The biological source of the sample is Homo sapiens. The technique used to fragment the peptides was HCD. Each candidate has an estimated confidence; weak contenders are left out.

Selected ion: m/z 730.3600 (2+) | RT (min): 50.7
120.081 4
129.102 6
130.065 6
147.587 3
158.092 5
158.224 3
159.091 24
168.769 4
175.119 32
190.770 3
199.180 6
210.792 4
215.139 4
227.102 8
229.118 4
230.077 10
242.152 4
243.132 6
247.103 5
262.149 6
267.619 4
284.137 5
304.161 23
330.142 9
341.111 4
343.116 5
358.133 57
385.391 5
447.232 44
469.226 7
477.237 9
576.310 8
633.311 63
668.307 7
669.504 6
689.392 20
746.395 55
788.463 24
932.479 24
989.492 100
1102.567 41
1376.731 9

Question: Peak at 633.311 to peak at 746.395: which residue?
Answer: The gap comes to 113.084. The residue that fits is leucine or isoleucine (L/I), residue mass 113.084.

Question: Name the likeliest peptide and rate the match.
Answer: NDQLGWLWGQSR - almost certain, 99%

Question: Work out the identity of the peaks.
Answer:
| m/z | ion |
|---|---|
| 175.119 | y1 |
| 262.149 | y2 |
| 447.232 | y4 |
| 633.311 | y5 |
| 746.395 | y6 |
| 932.479 | y7 |
| 989.492 | y8 |
| 1102.567 | y9 |
| 230.077 | b2 |
| 358.133 | b3 |
| 158.092 | y1-17 |
| 341.111 | b3-17 |
| 330.142 | a3 |
| 242.152 | int(QL) |
| 159.091 | immonium W |

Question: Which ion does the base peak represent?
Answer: The ion y8 gives the peak at m/z 989.492; it corresponds to the last 8 residues (GWLWGQSR), charge 1+.